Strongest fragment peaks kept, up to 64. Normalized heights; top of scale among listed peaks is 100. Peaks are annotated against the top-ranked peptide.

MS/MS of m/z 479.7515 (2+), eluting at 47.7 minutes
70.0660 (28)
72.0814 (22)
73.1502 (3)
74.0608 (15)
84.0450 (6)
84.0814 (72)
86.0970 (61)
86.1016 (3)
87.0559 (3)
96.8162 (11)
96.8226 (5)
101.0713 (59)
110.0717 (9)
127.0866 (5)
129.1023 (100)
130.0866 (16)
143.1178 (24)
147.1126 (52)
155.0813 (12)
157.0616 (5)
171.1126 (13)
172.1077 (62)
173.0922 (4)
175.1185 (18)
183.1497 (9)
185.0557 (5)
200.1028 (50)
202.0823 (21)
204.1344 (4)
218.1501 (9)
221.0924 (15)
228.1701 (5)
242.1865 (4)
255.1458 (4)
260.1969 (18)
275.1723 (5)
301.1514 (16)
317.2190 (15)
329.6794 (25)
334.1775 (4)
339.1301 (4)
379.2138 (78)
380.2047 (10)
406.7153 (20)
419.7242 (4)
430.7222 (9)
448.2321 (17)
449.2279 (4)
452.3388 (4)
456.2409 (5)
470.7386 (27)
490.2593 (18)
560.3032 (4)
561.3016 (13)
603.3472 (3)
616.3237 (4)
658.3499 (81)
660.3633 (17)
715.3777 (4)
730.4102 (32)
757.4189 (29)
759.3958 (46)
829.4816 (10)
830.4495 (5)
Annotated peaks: 175.12 -> y1 | 490.26 -> y4 | 561.30 -> y5 | 658.35 -> y6 | 329.68 -> y6^2 | 759.40 -> y7 | 380.20 -> y7^2 | 830.45 -> y8 | 200.10 -> b2 | 301.15 -> b3 | 406.72 -> y8-H2O^2 | 101.07 -> a1 | 172.11 -> a2 | 470.74 -> precursor-H2O^2 | 70.07 -> Imm-P | 72.08 -> Imm-V | 74.06 -> Imm-T | 84.05 -> Imm-E-H2O
Interpretation: [Carbamidomethyl]-AATPAEVSR, 75%

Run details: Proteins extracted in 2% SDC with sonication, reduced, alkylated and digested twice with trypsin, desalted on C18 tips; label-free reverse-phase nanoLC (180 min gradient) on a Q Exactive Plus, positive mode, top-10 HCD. Experimental condition: organism: Synechococcus; treatment: uninfected. enzyme=trypsin. Fragmentation method: HCD.